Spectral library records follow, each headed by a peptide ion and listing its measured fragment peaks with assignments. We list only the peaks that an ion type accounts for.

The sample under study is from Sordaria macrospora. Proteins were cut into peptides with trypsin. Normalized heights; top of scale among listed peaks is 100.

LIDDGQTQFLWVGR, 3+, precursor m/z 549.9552
120.081 41 Imm-F
158.093 3 y1-NH3
175.119 10 y1
186.087 4 int GQ
199.181 41 a2
212.103 6 int QT-H2O
215.114 2 y2-NH3
227.175 12 b2
230.112 7 int QT
231.060 5 int DD
232.140 18 y2
233.165 4 int FL-CO
258.160 5 int WV-CO
261.160 2 int FL
286.154 2 int WV
300.170 4 int LW
301.115 3 int DGQ
314.180 4 y3-NH3
331.209 30 y3
342.202 4 b3
401.164 2 int IDDG
416.140 7 int DDGQ
457.229 2 b4
500.264 3 y4-NH3
517.286 100 y4
624.302 2 b6-H2O
630.373 58 y5
642.309 7 b6
725.341 4 b7-H2O
743.355 2 b7
777.443 83 y6
853.406 2 b8-H2O
854.389 2 b8-NH3
871.416 9 b8
888.466 6 y7-NH3
905.506 13 y7
1001.457 2 b9-NH3
1006.546 14 y8
1018.479 4 b9
Confidence: 99%

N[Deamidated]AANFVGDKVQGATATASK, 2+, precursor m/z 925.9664
147.112 9 y1
159.077 6 a2
186.088 4 int AN
187.072 9 b2
216.135 5 y2-H2O
234.145 25 y2
258.108 7 b3
305.182 17 y3
333.157 6 int ANF
355.124 9 b4-NH3
361.185 3 int NFV
372.151 18 b4
406.229 20 y4
477.266 12 y5
491.227 7 a5
502.193 33 b5-NH3
519.219 25 b5
578.313 16 y6
590.292 6 a6
601.264 13 b6-NH3
618.282 12 b6
649.350 5 y7
706.372 27 y8
740.391 6 y15++
790.337 4 b8
797.418 9 y16++
817.412 13 y9-NH3
832.933 6 y17++
834.431 26 y9
868.449 11 y18++
916.960 9 precursor-H2O++
917.446 16 precursor-NH3++
933.499 28 y10
999.488 5 b10-H2O
1017.499 16 b10
1061.597 20 y11
1145.552 10 b11
1176.622 11 y12
1215.626 10 y13-H2O
1233.640 100 y13
1273.610 6 b13
1332.708 45 y14
1374.663 3 b14
1445.697 3 b15
1479.769 13 y15
1546.739 3 b16
1593.813 3 y16
1617.781 7 b17
Confidence: 99%